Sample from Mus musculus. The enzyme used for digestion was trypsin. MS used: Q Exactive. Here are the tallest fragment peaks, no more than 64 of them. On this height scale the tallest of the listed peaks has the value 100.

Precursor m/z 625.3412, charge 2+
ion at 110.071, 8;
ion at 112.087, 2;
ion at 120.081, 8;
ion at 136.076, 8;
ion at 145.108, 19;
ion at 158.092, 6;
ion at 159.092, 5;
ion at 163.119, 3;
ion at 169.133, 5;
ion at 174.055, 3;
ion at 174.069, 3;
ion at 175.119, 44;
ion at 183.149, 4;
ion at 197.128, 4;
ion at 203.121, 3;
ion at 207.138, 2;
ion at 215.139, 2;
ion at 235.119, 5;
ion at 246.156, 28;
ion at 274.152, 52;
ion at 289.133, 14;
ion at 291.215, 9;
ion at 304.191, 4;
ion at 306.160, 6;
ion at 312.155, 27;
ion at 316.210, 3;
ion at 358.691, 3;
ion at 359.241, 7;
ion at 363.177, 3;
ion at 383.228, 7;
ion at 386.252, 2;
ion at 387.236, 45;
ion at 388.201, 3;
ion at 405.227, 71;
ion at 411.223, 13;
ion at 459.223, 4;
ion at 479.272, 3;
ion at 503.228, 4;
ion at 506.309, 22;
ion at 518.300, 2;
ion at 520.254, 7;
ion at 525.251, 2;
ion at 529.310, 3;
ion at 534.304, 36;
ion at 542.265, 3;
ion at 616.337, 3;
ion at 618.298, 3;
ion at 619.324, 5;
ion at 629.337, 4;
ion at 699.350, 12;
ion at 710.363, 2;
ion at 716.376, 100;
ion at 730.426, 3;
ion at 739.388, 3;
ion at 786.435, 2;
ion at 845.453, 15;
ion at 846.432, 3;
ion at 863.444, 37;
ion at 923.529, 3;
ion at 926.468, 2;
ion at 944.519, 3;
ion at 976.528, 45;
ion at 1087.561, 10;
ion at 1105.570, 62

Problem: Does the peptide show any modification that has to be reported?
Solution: Yes, the peptide has an iTRAQ 4-plex tag on the N-terminus.

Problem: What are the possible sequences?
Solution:
- (+144.10)-ELFPVDVMR, probability 99%

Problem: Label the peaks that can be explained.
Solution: 716.376 is y6 | 405.227 is y3 | 274.152 is b1 | 976.528 is y8 | 387.236 is b2 | 175.119 is y1 | 863.444 is y7 | 534.304 is b3 | 246.156 is a1 | 312.155 is internal-PVD | 506.309 is a3 | 145.108 is cleaved tag | 845.453 is b6 | 289.133 is y2-NH3 | 411.223 is internal-PVDV | 699.350 is y6-NH3 | 120.081 is imm F | 520.254 is y4 | 359.241 is a2 | 306.160 is y2 | 158.092 is y1-NH3 | 169.133 is internal-PV-CO | 619.324 is y5 | 197.128 is internal-PV | 459.223 is internal-FPVD | 503.228 is y4-NH3 | 542.265 is internal-PVDVM | 388.201 is y3-NH3 | 616.337 is precursor-H2O²⁺ | 358.691 is y6²⁺ | 944.519 is b7 | 730.426 is b5 | 112.087 is imm R-NH3

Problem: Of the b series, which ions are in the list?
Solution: b1, b2, b3, b5, b6 and b7.

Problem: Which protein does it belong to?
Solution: Isobutyryl-CoA dehydrogenase, mitochondrial (Acad8, Q9D7B6), residues 69 to 77.

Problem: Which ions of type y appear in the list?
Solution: y1, y2, y3, y4, y5, y6, y7 and y8.

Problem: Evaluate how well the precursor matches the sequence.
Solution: A theoretical m/z of 625.3402 puts the error at +1.6 ppm.